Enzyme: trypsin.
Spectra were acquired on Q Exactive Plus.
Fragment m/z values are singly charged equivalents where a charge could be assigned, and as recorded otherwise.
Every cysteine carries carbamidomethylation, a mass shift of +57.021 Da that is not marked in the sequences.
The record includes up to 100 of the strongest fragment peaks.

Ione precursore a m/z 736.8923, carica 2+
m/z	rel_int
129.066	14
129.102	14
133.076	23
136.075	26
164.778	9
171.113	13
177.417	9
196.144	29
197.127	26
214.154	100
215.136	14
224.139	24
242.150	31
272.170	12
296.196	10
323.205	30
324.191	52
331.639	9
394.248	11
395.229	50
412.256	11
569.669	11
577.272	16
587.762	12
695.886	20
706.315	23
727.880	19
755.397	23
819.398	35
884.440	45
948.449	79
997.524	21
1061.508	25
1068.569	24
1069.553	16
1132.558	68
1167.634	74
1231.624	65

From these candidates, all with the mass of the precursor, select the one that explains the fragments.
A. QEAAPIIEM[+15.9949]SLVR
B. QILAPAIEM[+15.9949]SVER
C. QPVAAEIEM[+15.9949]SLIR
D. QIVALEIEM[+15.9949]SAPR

QIVALEIEM[+15.9949]SAPR, choice D. Matched b and y ion counts: 0 for A, 2 for B, 0 for C and 9 for D.

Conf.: 99%
Marked peaks: 171.113 is int VA, 214.154 is a2, 224.139 is b2-H2O, 242.150 is b2, 272.170 is y2, 323.205 is b3-H2O, 324.191 is b3-NH3, 394.248 is b4-H2O, 395.229 is b4-NH3, 412.256 is b4, 577.272 is y5, 706.315 is y6, 727.880 is parent-H2O(2+), 755.397 is y7-CH4SO, 819.398 is y7, 884.440 is y8-CH4SO, 948.449 is y8, 997.524 is y9-CH4SO, 1068.569 is y10-CH4SO, 1132.558 is y10, 1167.634 is y11-CH4SO, 1231.624 is y11